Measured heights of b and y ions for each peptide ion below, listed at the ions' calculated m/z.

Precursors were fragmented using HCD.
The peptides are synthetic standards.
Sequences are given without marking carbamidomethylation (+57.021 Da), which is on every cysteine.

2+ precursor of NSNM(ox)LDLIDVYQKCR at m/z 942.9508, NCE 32
[175.119, 11] (y1)
[202.082, 22] (b2)
[316.125, 13] (b3)
[335.150, 17] (y2)
[463.161, 28] (b4)
[463.245, 15] (y3)
[576.245, 3] (b5)
[591.303, 17] (y4)
[691.272, 11] (b6)
[754.366, 43] (y5)
[785.392, 9] (y12(2+))
[804.356, 4] (b7)
[842.413, 7] (y13(2+))
[853.435, 47] (y6)
[885.929, 8] (y14(2+))
[917.440, 4] (b8)
[968.462, 100] (y7)
[1081.546, 69] (y8)
[1194.630, 54] (y9)
[1309.657, 70] (y10)
[1422.741, 32] (y11)
[1569.776, 3] (y12)

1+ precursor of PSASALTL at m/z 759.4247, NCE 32
[185.092, 28] (b2)
[233.150, 16] (y2)
[256.129, 44] (b3)
[343.161, 49] (b4)
[414.198, 100] (b5)
[527.282, 49] (b6)
[628.330, 20] (b7)

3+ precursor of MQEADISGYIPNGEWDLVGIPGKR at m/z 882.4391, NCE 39
[175.119, 44] (y1)
[260.106, 56] (b2)
[360.235, 5] (y3)
[389.149, 22] (b3)
[457.288, 100] (y4)
[460.186, 5] (b4)
[570.372, 7] (y5)
[575.213, 9] (b5)
[627.394, 69] (y6)
[688.297, 6] (b6)
[726.462, 32] (y7)
[769.410, 4] (y14(2+))
[839.546, 54] (y8)
[954.573, 24] (y9)
[1140.652, 24] (y10)
[1326.716, 10] (y12)
[1440.759, 9] (y13)
[1537.812, 52] (y14)

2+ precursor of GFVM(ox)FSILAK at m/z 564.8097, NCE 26
[147.113, 8] (y1)
[205.097, 41] (b2)
[218.150, 15] (y2)
[304.166, 26] (b3)
[331.234, 11] (y3)
[413.231, 11] (y7(2+))
[444.318, 5] (y4)
[451.201, 12] (b4)
[462.765, 100] (y8(2+))
[531.350, 18] (y5)
[536.299, 9] (y9(2+))
[598.269, 4] (b5)
[678.419, 51] (y6)
[685.301, 2] (b6)
[798.385, 2] (b7)
[825.454, 79] (y7)
[911.470, 3] (b8)
[924.522, 36] (y8)
[982.507, 2] (b9)

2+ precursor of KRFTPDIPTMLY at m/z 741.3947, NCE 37
[182.081, 8] (y1)
[285.203, 2] (b2)
[295.165, 11] (y2)
[373.203, 8] (b6(2+))
[426.206, 1] (y3)
[429.745, 9] (b7(2+))
[478.272, 4] (b8(2+))
[528.795, 5] (b9(2+))
[533.319, 3] (b4)
[594.316, 3] (b10(2+))
[624.306, 3] (y5)
[630.372, 1] (b5)
[745.399, 100] (b6)
[858.483, 40] (b7)
[1056.584, 11] (b9)
[1187.624, 14] (b10)

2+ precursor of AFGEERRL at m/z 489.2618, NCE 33
[219.113, 71] (b2)
[276.134, 29] (b3)
[287.177, 100] (y4(2+))
[288.203, 29] (y2)
[380.209, 29] (y6(2+))
[423.714, 57] (b7(2+))
[444.304, 29] (y3)
[453.743, 57] (y7(2+))
[759.411, 29] (y6)

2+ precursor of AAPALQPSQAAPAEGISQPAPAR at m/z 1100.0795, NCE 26
[240.134, 2] (b3)
[311.171, 10] (b4)
[343.209, 5] (y3)
[424.255, 20] (b5)
[511.299, 13] (y5)
[552.314, 39] (b6)
[639.357, 2] (y6)
[726.389, 7] (y7)
[824.426, 21] (y17(2+))
[864.457, 7] (b9)
[888.455, 11] (y18(2+))
[896.495, 5] (y9)
[935.495, 4] (b10)
[944.997, 3] (y19(2+))
[1006.532, 14] (b11)
[1025.537, 3] (y10)
[1029.042, 96] (y21(2+))
[1064.561, 2] (y22(2+))
[1193.627, 44] (y12)
[1264.664, 16] (y13)
[1303.664, 2] (b14)
[1335.702, 11] (y14)
[1463.760, 5] (y15)
[1473.770, 3] (b16)
[1550.792, 3] (y16)
[1647.845, 100] (y17)
[1688.860, 3] (b18)
[1775.903, 12] (y18)

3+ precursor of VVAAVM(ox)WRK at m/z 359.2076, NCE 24
[147.113, 1] (y1)
[199.144, 9] (b2)
[303.214, 1] (y2)
[318.668, 3] (y4(2+))
[368.202, 14] (y5(2+))
[403.721, 17] (y6(2+))
[439.239, 100] (y7(2+))
[488.773, 34] (y8(2+))
[636.329, 11] (y4)
[735.397, 8] (y5)
[806.434, 6] (y6)
[877.471, 2] (y7)

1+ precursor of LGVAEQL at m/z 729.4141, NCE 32
[132.102, 14] (y1)
[171.113, 37] (b2)
[260.160, 67] (y2)
[270.181, 100] (b3)
[341.218, 53] (b4)
[389.203, 19] (y3)
[460.240, 11] (y4)
[470.261, 39] (b5)
[559.309, 5] (y5)
[598.320, 29] (b6)
[616.330, 9] (y6)